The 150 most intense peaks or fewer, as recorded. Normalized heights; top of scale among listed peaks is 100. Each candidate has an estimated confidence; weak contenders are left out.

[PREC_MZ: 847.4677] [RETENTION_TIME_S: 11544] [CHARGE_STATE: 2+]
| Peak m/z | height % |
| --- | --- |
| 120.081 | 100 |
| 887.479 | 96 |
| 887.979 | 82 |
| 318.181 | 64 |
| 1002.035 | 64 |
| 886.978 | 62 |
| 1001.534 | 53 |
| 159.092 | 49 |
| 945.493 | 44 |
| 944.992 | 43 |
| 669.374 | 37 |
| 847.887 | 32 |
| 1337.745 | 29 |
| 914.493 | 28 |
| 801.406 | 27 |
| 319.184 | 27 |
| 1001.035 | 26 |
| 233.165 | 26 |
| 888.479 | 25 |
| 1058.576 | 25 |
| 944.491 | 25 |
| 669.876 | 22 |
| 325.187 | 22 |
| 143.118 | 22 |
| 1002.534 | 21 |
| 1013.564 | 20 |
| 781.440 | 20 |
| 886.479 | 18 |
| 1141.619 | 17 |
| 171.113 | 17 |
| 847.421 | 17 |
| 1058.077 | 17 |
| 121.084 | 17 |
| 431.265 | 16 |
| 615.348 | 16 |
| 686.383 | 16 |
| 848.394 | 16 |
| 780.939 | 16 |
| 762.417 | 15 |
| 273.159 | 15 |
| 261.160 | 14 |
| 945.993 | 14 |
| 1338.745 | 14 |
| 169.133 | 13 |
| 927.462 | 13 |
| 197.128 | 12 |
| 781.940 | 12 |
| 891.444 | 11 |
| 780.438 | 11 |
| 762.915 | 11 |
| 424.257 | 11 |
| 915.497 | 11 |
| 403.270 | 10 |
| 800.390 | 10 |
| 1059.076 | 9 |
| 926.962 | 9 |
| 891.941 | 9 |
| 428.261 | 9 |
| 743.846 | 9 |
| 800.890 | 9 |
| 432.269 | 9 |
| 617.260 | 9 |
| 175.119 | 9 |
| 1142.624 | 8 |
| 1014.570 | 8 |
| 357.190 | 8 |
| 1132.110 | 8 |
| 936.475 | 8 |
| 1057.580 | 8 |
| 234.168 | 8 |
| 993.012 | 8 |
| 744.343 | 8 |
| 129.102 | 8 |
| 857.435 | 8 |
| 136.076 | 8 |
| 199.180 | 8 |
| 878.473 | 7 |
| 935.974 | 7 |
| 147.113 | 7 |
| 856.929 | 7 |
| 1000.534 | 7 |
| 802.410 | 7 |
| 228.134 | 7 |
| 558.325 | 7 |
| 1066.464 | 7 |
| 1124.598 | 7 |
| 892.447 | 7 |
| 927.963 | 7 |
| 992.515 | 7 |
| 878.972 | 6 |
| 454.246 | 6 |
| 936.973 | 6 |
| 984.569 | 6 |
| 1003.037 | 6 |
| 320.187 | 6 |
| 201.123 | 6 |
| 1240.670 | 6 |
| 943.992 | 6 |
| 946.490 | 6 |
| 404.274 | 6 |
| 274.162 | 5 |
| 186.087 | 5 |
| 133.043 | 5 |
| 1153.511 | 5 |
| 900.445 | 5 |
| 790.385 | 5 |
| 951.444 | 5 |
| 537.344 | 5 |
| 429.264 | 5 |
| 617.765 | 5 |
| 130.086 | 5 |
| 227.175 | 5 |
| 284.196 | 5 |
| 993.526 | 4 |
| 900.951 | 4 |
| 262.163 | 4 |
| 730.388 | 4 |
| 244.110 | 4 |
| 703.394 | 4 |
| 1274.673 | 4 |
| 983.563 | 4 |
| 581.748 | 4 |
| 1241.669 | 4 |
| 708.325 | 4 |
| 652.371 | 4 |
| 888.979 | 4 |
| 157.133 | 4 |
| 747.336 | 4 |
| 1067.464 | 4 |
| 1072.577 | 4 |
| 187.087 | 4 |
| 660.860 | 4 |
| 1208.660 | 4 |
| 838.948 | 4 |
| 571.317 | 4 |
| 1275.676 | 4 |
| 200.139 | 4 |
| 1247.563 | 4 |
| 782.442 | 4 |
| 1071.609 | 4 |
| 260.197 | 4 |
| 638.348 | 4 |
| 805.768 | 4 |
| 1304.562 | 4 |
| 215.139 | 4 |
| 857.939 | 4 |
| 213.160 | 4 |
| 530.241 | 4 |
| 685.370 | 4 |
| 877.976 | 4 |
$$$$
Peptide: LGWPVQVLDAGPSNIK (firm, 99%)
Calculated mass: 1692.9199 Da
Error: +0.6 ppm
Cleavages seen: 12 of 15
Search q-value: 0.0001
Order taken from the database: L1-G2, P12-N14
Peak annotations: y1-H2O at 129.10, y1-NH3 at 130.09, a2 at 143.12, y1 at 147.11, imm. W at 159.09, b2 at 171.11, y2 at 260.20, internal PVQ at 325.19, b3 at 357.19, internal PVQV at 424.26, b4 at 454.25, y5 at 558.33, y11^2+ at 571.32, y6 at 615.35, internal PVQVLD at 652.37, y13-NH3^2+ at 660.86, y13^2+ at 669.37, y13^2+ iso1 at 669.88, y7 at 686.38, y14^2+ at 762.42, y14^2+ iso1 at 762.92, b7 at 780.44, y8 at 801.41, y8 iso1 at 802.41, y9 at 914.49, y9 iso1 at 915.50, y10 at 1013.56, y10 iso1 at 1014.57, y11-NH3 at 1124.60, y11 at 1141.62, y11 iso1 at 1142.62, y13 at 1337.75, y13 iso1 at 1338.75

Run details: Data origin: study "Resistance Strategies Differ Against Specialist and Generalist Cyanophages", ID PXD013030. The sample: organism: Synechococcus; treatment: cyanophage infection. Peptides were generated by digestion with trypsin. How were the spectra acquired? On Q Exactive, using HCD.